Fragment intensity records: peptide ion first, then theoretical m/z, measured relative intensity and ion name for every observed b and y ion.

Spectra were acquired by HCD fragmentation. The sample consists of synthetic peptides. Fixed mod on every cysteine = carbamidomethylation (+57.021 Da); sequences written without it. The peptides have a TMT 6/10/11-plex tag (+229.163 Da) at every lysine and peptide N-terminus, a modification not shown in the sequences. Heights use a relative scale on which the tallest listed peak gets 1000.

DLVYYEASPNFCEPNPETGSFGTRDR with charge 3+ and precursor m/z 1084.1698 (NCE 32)
(175.119,490) "y1"
(290.146,60) "y2"
(345.197,390) "b1"
(376.196,60) "y6^2+"
(419.712,30) "y7^2+"
(448.223,80) "y8^2+"
(458.281,380) "b2"
(498.746,410) "y9^2+"
(557.350,530) "b3"
(604.316,20) "y5"
(611.794,330) "y11^2+"
(668.816,30) "y12^2+"
(717.342,1000) "y13^2+"
(720.413,400) "b4"
(751.385,20) "y6"
(781.863,70) "y14^2+"
(861.879,50) "y15^2+"
(883.476,200) "b5"
(895.438,20) "y8"
(935.413,70) "y16^2+"
(996.486,40) "y9"
(1012.519,310) "b6"
(1040.961,190) "y18^2+"
(1083.556,360) "b7"
(1119.995,290) "y20^2+"
(1170.588,370) "b8"
(1184.517,70) "y21^2+"
(1222.581,30) "y11"
(1266.048,110) "y22^2+"
(1347.580,160) "y23^2+"
(1381.684,40) "b10"
(1397.114,100) "y24^2+"
(1433.677,30) "y13"
(1453.656,70) "y25^2+"
(1538.695,70) "b25^2+"
(1817.825,40) "b13"

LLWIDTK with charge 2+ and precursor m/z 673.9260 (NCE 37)
(343.254,840) "b1"
(376.276,200) "y1"
(456.338,680) "b2"
(477.323,1000) "y2"
(592.350,430) "y3"
(642.418,420) "b3"
(705.434,410) "y4"
(755.502,190) "b4"
(870.529,510) "b5"
(891.514,520) "y5"
(971.576,50) "b6"
(1004.598,430) "y6"

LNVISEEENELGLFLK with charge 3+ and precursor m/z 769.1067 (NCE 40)
(343.254,180) "b1"
(376.276,1000) "y1"
(457.297,220) "b2"
(489.360,560) "y2"
(556.366,550) "b3"
(636.428,490) "y3"
(669.450,650) "b4"
(749.512,120) "y4"
(756.482,190) "b5"
(806.534,350) "y5"
(885.524,260) "b6"
(919.618,90) "y6"
(1014.567,240) "b7"
(1143.609,170) "b8"
(1257.652,60) "b9"

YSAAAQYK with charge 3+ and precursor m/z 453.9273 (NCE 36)
(376.276,810) "y1"
(480.266,280) "b2"
(539.339,880) "y2"
(551.303,1000) "b3"
(622.340,470) "b4"
(667.398,180) "y3"
(693.377,100) "b5"
(738.435,40) "y4"

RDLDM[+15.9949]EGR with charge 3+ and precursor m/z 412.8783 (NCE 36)
(175.119,190) "y1"
(193.639,70) "b1^2+"
(232.140,550) "y2"
(251.153,520) "b2^2+"
(307.695,50) "b3^2+"
(361.183,270) "y3"
(365.208,1000) "b4^2+"
(438.726,10) "b5^2+"
(501.298,10) "b2"
(614.382,20) "b3"
(729.409,30) "b4"

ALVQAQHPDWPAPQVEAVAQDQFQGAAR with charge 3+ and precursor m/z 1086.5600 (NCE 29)
(175.119,100) "y1"
(246.156,30) "y2"
(301.207,80) "b1"
(317.193,20) "y3"
(374.215,90) "y4"
(414.291,110) "b2"
(489.290,350) "b7^2+"
(502.273,70) "y5"
(513.360,160) "b3"
(537.817,60) "b8^2+"
(595.330,1000) "b9^2+"
(641.418,160) "b4"
(649.342,80) "y6"
(688.370,660) "b10^2+"
(712.456,230) "b5"
(736.896,250) "b11^2+"
(772.415,760) "b12^2+"
(777.400,350) "y7"
(820.941,20) "b13^2+"
(840.514,770) "b6"
(857.929,230) "y16^2+"
(884.970,190) "b14^2+"
(892.427,140) "y8"
(893.448,50) "y17^2+"
(934.504,150) "b15^2+"
(941.974,110) "y18^2+"
(977.573,800) "b7"
(999.026,210) "b16^2+"
(1020.486,250) "y9"
(1034.544,270) "b17^2+"
(1035.014,270) "y19^2+"
(1084.078,180) "b18^2+"
(1091.523,540) "y10"
(1092.527,210) "y20^2+"
(1119.597,50) "b19^2+"
(1141.053,190) "y21^2+"
(1189.653,260) "b9"
(1190.591,340) "y11"
(1209.583,40) "y22^2+"
(1241.140,50) "b21^2+"
(1261.628,330) "y12"
(1375.732,210) "b10"
(1390.671,410) "y13"
(1489.739,200) "y14"
(1543.822,200) "b12"
(1617.798,60) "y15"
(1714.851,720) "y16"
(1785.888,130) "y17"
(1882.941,420) "y18"

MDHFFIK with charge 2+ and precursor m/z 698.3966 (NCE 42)
(361.211,180) "b1"
(376.276,490) "y1"
(380.686,10) "b4^2+"
(476.238,1000) "b2"
(489.360,220) "y2"
(613.297,420) "b3"
(636.428,260) "y3"
(760.365,210) "b4"
(783.497,130) "y4"
(907.433,130) "b5"
(920.556,50) "y5"
(1020.517,20) "b6"
(1035.583,20) "y6"

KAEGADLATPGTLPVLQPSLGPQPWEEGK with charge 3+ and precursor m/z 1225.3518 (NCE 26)
(433.297,30) "y2"
(515.800,40) "b6^2+"
(562.340,30) "y3"
(600.317,40) "y8^2+"
(607.861,20) "b8^2+"
(628.827,60) "y9^2+"
(658.385,210) "b9^2+"
(685.369,30) "y10^2+"
(691.382,30) "y4"
(735.422,30) "b11^2+"
(777.412,600) "y12^2+"
(785.946,230) "b12^2+"
(841.441,80) "y13^2+"
(842.488,730) "b13^2+"
(891.014,60) "b14^2+"
(897.983,70) "y14^2+"
(940.548,330) "b15^2+"
(974.514,210) "y6"
(996.044,360) "y16^2+"
(997.090,430) "b16^2+"
(1030.593,50) "b6"
(1052.586,70) "y17^2+"
(1061.120,1000) "b17^2+"
(1109.646,20) "b18^2+"
(1143.677,20) "b7"
(1153.162,50) "b19^2+"
(1180.147,220) "y20^2+"
(1199.626,180) "y8"
(1209.704,110) "b20^2+"
(1214.714,100) "b8"
(1230.670,30) "y21^2+"
(1238.215,70) "b21^2+"
(1256.647,380) "y9"
(1315.762,370) "b9"
(1350.771,70) "b23^2+"
(1369.731,40) "y10"
(1456.763,40) "y11"
(1469.836,20) "b11"
(1553.816,850) "y12"
(1570.884,50) "b12"
(1681.875,90) "y13"
(1683.968,230) "b13"
(1794.959,50) "y14"
(1880.089,20) "b15"
(1991.080,80) "y16"
(1993.173,20) "b16"

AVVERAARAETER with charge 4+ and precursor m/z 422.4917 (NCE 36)
(175.119,670) "y1"
(301.207,540) "b1"
(304.162,100) "y2"
(353.860,170) "y9^3+"
(361.559,80) "b8^3+"
(381.199,20) "y6^2+"
(392.748,140) "b5^2+"
(400.276,1000) "b2"
(405.209,370) "y3"
(416.717,100) "y7^2+"
(428.266,90) "b6^2+"
(452.236,300) "y8^2+"
(461.935,20) "b11^3+"
(462.920,30) "y12^3+"
(463.785,70) "b7^2+"
(499.344,310) "b3"
(504.949,100) "b12^3+"
(530.286,40) "y9^2+"
(534.252,110) "y4"
(605.289,170) "y5"
(628.387,90) "b4"

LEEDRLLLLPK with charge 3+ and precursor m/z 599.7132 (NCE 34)
(237.168,140) "y2^2+"
(293.710,20) "y3^2+"
(343.254,90) "b1"
(376.276,120) "y1"
(436.737,390) "b5^2+"
(472.297,100) "b2"
(473.328,1000) "y2"
(493.279,70) "b6^2+"
(541.387,730) "y7^2+"
(549.821,170) "b7^2+"
(586.413,240) "y3"
(598.900,910) "y8^2+"
(601.339,360) "b3"
(606.363,300) "b8^2+"
(662.906,400) "b9^2+"
(663.421,330) "y9^2+"
(699.497,120) "y4"
(711.432,20) "b10^2+"
(716.366,230) "b4"
(727.943,110) "y10^2+"
(812.581,30) "y5"
(925.665,80) "y6"
(1324.804,40) "b9"
(1325.835,30) "y9"

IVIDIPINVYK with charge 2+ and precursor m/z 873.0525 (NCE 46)
(343.254,730) "b1"
(376.276,290) "y1"
(442.323,490) "b2"
(538.339,30) "y7^2+"
(539.339,240) "y2"
(555.407,130) "b3"
(638.407,70) "y3"
(670.434,1000) "b4"
(752.450,80) "y4"
(783.518,120) "b5"
(865.534,20) "y5"
(880.570,20) "b6"
(962.587,100) "y6"
(1075.671,10) "y7"

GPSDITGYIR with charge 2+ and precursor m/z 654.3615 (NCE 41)
(175.119,690) "y1"
(287.192,200) "b1"
(288.203,70) "y2"
(451.266,40) "y3"
(471.276,60) "b3"
(508.288,80) "y4"
(586.303,1000) "b4"
(609.336,90) "y5"
(699.387,190) "b5"
(722.420,520) "y6"
(800.435,100) "b6"
(837.446,60) "y7"
(857.457,410) "b7"
(924.479,60) "y8"
(1020.520,140) "b8"
(1021.531,190) "y9"